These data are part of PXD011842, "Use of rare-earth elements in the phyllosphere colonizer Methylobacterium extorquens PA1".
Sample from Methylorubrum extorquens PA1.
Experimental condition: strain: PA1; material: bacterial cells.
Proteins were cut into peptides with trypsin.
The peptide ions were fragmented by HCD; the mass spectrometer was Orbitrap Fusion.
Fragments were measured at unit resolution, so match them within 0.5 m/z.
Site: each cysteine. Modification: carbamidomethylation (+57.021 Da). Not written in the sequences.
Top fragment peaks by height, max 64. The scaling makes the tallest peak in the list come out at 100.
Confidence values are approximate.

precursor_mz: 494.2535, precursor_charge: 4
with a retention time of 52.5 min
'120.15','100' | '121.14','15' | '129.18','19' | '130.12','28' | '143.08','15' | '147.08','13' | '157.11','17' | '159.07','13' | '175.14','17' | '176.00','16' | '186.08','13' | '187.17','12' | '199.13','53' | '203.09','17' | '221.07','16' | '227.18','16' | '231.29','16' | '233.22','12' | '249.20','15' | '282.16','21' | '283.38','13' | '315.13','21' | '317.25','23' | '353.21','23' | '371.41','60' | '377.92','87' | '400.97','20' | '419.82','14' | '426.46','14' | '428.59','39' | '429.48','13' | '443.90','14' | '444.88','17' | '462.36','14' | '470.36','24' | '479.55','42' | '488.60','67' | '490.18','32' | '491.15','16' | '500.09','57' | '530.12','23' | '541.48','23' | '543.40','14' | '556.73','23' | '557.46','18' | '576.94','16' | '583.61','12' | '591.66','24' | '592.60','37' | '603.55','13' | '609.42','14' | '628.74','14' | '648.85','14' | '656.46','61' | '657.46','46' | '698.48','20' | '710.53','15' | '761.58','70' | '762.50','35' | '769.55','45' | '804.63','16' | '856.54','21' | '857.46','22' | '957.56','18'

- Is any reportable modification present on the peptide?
  No, none.

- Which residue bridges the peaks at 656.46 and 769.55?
  gap=113.09; residue=leucine or isoleucine (L/I); residue mass=113.08

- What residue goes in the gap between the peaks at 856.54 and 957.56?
  Measured gap 101.02 versus residue mass 101.05: a match to threonine (T).

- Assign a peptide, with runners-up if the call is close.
  LDGRDVLFTTGTDEHGLK
Assignment confidence: almost certain, 99%

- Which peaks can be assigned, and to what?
  120.15,imm(F)
656.46,b6
769.55,b7
479.55,y9(2+)
490.18,parent-H2O(4+)
530.12,y10(2+)
317.25,y3
856.54,y8
698.48,y6
129.18,y1-H2O
557.46,b5
957.56,y9
147.08,y1
603.55,y11(2+)
583.61,y5